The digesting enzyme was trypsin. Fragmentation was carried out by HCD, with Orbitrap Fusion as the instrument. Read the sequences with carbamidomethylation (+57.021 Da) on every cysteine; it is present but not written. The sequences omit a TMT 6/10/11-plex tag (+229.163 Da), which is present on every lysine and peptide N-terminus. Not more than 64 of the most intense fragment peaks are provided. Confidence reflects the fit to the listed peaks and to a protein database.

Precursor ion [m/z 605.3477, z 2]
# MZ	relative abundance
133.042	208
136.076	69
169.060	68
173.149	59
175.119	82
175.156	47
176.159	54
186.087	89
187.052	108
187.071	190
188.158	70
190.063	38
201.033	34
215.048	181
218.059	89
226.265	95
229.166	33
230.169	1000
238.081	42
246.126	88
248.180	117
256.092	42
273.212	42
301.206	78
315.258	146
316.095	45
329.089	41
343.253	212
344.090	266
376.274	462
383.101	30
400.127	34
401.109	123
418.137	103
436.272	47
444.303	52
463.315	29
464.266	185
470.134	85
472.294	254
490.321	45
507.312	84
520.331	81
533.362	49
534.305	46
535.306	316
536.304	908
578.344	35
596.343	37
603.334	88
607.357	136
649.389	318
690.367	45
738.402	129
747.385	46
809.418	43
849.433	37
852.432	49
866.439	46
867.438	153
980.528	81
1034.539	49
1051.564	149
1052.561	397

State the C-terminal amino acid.
K, that is, lysine.

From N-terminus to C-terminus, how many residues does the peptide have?
7 residues long.

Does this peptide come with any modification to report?
No reportable modification.

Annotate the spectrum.
376.274 y1 +K
463.315 y2 +S
520.331 y3 +G
607.357 y4 +S
738.402 y5 +M
867.438 y6 +E
343.253 b1 +L
472.294 b2 +E
603.334 b3 +M
690.367 b4 +S
747.385 b5 +G
849.433 y6-18
315.258 a1
444.303 a2
596.343 prec-18^2+
230.169 cleaved tag

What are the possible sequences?
  LEMSGSK: 0.99

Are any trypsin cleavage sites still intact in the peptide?
There are none.

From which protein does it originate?
Zinc finger protein 609 (ZNF609, O15014), residues 49 to 55.

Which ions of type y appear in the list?
y1, y2, y3, y4, y5 and y6.